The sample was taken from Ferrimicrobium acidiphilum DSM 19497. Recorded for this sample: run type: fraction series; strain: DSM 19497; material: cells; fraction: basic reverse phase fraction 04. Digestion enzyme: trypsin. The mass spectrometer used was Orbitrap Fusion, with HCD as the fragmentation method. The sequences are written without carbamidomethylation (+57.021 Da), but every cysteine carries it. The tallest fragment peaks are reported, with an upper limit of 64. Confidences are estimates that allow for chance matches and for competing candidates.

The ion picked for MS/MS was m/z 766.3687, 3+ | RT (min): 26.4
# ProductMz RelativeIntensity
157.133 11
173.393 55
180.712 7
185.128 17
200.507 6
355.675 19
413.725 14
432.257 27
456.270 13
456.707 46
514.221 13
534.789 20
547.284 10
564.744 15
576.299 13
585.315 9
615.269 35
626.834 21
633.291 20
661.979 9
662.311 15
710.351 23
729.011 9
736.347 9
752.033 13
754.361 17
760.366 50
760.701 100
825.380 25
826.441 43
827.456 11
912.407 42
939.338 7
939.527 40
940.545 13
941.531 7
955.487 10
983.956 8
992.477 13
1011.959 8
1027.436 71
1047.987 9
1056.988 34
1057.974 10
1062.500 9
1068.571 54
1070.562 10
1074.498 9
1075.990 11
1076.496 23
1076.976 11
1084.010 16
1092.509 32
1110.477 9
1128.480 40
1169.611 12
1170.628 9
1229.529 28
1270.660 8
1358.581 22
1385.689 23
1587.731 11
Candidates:
1. IAQ(deam)IRNEIETTDSDYDREK (0.90)
2. IAQIRN(deam)EIETTDSDYDREK (0.10)
Too few site-determining ions to place the modification firmly.
Chemical formula: C95H153N27O39
Precursor error: +1.0 ppm
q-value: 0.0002
Protein match: Chaperonin GroEL (groL2, A0A0D8FWT3)
Residues: 344-362
Species: Ferrimicrobium acidiphilum
Stretches of unproven order: I4-E7, R17-E18
Ions assigned for the first candidate:
* 157.133 = a2
* 185.128 = b2
* 355.675 = y5^2
* 413.725 = b7^2
* 432.257 = y3
* 456.707 = y7^2
* 514.221 = y8^2
* 534.789 = b9^2
* 547.284 = y4
* 564.744 = y9^2
* 576.299 = b10-H2O^2
* 585.315 = b10^2
* 615.269 = y10^2
* 626.834 = b11-H2O^2
* 661.979 = y16^3
* 662.311 = y16^3 isotope
* 710.351 = y5
* 760.366 = precursor-H2O^3
* 760.701 = precursor-NH3^3
* 825.380 = y6
* 826.441 = b7
* 912.407 = y7
* 939.527 = b8
* 983.956 = y16-NH3^2
* 992.477 = y16^2
* 1027.436 = y8
* 1047.987 = y17-H2O^2
* 1056.988 = y17^2
* 1068.571 = b9
* 1075.990 = b18^2
* 1076.496 = b18^2 isotope
* 1092.509 = y18^2
* 1110.477 = y9-H2O
* 1128.480 = y9
* 1169.611 = b10
* 1229.529 = y10
* 1270.660 = b11
* 1358.581 = y11
* 1385.689 = b12